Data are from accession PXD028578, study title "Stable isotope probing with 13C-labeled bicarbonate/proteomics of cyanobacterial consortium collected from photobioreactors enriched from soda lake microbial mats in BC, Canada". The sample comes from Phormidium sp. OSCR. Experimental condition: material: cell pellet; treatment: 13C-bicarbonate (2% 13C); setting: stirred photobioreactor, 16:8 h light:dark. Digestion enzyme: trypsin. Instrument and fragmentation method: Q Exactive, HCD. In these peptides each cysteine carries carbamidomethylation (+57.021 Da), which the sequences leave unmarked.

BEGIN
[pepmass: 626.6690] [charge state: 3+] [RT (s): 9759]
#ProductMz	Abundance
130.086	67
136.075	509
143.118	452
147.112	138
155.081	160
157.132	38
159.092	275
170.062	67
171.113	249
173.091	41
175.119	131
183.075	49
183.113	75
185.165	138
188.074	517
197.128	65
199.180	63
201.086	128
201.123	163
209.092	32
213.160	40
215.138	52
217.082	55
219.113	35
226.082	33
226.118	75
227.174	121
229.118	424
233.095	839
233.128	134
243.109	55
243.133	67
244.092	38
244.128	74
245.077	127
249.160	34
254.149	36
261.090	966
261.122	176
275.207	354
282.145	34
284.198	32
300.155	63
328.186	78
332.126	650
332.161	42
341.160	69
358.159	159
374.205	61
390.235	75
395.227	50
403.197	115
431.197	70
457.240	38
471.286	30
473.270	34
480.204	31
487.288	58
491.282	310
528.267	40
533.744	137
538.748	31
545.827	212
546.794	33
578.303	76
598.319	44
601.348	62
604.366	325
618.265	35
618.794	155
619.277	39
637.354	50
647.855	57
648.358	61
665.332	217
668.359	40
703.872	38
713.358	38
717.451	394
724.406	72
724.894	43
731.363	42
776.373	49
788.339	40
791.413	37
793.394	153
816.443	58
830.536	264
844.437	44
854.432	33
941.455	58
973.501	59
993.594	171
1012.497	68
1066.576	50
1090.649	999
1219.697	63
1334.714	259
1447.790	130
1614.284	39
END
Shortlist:
1. MEAVLDEPYILLTDKK | 75%
2. MEAVLDEPYILITDKK | 25%
Mass alone cannot separate the I and L versions.
Observed mass: 1876.985 Da
Annotation, assuming the first: [(1090.649, "y9"), (261.090, "b2"), (233.095, "a2"), (332.126, "b3"), (136.075, "imm. Y"), (143.118, "internal AV-CO"), (229.118, "internal LD"), (717.451, "y6"), (275.207, "y2"), (604.366, "y5"), (491.282, "y4"), (830.536, "y7"), (1334.714, "y11"), (171.113, "internal AV"), (545.827, "y9++"), (261.122, "internal PY"), (993.594, "y8"), (201.123, "internal LD-CO"), (358.159, "internal LDE"), (147.112, "y1"), (185.165, "internal VL-CO"), (233.128, "internal PY-CO"), (1447.790, "y12"), (201.086, "internal EA"), (245.077, "internal DE"), (227.174, "internal IL"), (403.197, "a4"), (328.186, "internal VLD"), (390.235, "y3"), (244.128, "internal DK"), (724.406, "y12++"), (431.197, "b4"), (130.086, "y1-NH3"), (197.128, "internal LT-H2O"), (199.180, "internal IL-CO"), (300.155, "internal EAV"), (1219.697, "y10"), (601.348, "y10-H2O++"), (374.205, "internal PYI"), (487.288, "internal PYIL"), (217.082, "internal TD"), (215.138, "internal LT"), (183.075, "internal EA-H2O"), (173.091, "internal EA-CO"), (213.160, "internal VL"), (788.339, "b7"), (282.145, "internal EAV-H2O"), (473.270, "y4-H2O"), (284.198, "internal AVL")]